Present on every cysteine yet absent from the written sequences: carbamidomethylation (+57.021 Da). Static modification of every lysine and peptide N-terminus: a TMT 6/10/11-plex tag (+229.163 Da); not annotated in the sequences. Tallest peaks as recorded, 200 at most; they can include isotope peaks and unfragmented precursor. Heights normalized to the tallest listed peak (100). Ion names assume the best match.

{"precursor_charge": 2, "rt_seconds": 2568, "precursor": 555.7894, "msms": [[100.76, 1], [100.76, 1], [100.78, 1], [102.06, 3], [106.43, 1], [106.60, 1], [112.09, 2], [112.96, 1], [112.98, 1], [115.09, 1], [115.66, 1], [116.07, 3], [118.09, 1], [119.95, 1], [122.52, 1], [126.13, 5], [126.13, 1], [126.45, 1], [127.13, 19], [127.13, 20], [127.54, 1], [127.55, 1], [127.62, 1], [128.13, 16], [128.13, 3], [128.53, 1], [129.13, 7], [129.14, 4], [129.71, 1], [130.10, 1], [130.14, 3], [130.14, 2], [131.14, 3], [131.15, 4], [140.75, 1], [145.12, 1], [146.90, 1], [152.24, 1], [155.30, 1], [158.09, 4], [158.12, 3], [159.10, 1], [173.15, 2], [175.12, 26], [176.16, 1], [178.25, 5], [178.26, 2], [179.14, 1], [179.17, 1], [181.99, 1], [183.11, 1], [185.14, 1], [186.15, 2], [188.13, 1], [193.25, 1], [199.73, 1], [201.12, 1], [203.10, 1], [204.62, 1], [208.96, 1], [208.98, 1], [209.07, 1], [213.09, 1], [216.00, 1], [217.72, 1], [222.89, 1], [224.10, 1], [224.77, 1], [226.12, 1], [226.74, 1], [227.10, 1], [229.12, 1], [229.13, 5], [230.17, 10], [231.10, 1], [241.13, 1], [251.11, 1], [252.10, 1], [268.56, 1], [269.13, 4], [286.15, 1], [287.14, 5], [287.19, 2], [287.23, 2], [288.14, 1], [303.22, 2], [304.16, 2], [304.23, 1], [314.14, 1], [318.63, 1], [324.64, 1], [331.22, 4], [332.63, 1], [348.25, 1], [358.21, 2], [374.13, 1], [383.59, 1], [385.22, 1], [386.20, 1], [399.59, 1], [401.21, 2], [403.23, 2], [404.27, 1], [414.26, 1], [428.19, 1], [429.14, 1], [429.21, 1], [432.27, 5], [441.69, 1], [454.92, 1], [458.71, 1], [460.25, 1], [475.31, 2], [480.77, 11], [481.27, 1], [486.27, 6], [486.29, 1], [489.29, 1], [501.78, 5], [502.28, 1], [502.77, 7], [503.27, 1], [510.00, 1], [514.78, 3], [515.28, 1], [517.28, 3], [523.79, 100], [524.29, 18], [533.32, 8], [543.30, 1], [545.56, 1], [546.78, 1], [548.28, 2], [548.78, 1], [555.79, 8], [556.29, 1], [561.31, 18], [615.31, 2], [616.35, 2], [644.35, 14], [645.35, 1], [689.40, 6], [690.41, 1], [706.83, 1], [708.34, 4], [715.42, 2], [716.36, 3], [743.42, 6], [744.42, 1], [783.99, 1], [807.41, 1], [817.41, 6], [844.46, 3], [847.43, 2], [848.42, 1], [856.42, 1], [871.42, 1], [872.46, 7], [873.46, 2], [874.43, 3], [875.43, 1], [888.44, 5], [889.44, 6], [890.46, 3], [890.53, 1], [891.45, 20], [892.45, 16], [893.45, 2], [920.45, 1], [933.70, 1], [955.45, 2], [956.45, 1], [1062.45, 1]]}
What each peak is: 175.12 -> y1, 304.16 -> y2, 403.23 -> y3, 331.22 -> b1, 432.27 -> b2, 561.31 -> b3, 708.34 -> b4, 807.41 -> b5, 158.09 -> y1-NH3, 286.15 -> y2-H2O, 287.14 -> y2-NH3, 385.22 -> y3-H2O, 386.20 -> y3-NH3, 486.27 -> y4-CH4SO, 615.31 -> y5-CH4SO, 716.36 -> y6-CH4SO, 414.26 -> b2-H2O, 543.30 -> b3-H2O, 644.35 -> b4-CH4SO, 743.42 -> b5-CH4SO, 872.46 -> b6-CH4SO, 303.22 -> a1, 404.27 -> a2, 533.32 -> a3, 523.79 -> p-CH4SO^2, 546.78 -> p-H2O^2, 555.79 -> p^2, 102.06 -> imm E, 112.09 -> imm R-NH3, 230.17 -> whole tag, 126.13 -> tag reporter, 126.13 -> tag reporter, 127.13 -> tag reporter, 127.13 -> tag reporter, 128.13 -> tag reporter, 128.13 -> tag reporter, 129.13 -> tag reporter, 129.14 -> tag reporter, 130.14 -> tag reporter, 130.14 -> tag reporter, 131.14 -> tag reporter, 131.15 -> tag reporter, 524.29 -> p-CH4SO^2+i, 556.29 -> p^2+i, 645.35 -> b4-CH4SO+i, 744.42 -> b5-CH4SO+i, 873.46 -> b6-CH4SO+i
ID: TTEM(+15.99)VER - high, 99%
Modified residues: oxidation on M4; Chemical formula: C42[13C]4H80N11[15N]O17S; Monoisotopic mass: 1109.5590 Da; Bonds covered: 6 of 6; Source protein: 4Fe-4S ferredoxin iron-sulfur binding domain protein (Dhaf_3791, B8FRP7); Protein positions: 112-118; Protein's organism: Desulfitobacterium hafniense; Observed mass: 1109.564 Da

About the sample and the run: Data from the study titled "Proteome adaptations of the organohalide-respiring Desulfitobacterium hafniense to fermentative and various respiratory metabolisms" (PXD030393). Origin (species): Desulfitobacterium hafniense DCB-2. Conditions of this sample: strain: DCB-2; material: cells; extract: OFF-Gel peptide fraction; fraction: 02. The proteins had been digested by trypsin. Instrument used: Orbitrap Fusion Lumos. Fragmentation used: HCD.